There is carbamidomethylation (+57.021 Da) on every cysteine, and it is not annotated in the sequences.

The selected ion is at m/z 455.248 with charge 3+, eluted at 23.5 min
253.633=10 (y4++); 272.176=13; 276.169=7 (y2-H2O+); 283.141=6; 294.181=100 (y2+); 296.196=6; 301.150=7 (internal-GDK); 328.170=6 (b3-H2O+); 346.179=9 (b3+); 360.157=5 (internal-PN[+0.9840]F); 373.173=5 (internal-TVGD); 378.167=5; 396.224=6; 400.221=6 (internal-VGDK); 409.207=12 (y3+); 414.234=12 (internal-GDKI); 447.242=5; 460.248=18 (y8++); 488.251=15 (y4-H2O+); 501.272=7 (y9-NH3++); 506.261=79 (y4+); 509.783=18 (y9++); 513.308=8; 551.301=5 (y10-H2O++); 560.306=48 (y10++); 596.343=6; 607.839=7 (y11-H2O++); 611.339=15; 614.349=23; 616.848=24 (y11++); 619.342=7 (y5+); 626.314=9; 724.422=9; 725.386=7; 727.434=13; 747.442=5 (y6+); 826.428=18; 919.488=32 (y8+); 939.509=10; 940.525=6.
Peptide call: MLTVGDKIPN[+0.9840]FK
Posterior probability: 0.99
Mods: deamidation on N10; Molecular formula: C62H102N14O18S; Calculated mass: 1362.7217 Da; Bond coverage: 9 of 11

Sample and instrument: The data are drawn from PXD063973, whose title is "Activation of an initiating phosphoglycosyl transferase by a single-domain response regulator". Source species: Myxococcus xanthus DK 1622. Cleaved with trypsin. Measured on Orbitrap Exploris 480 (HCD).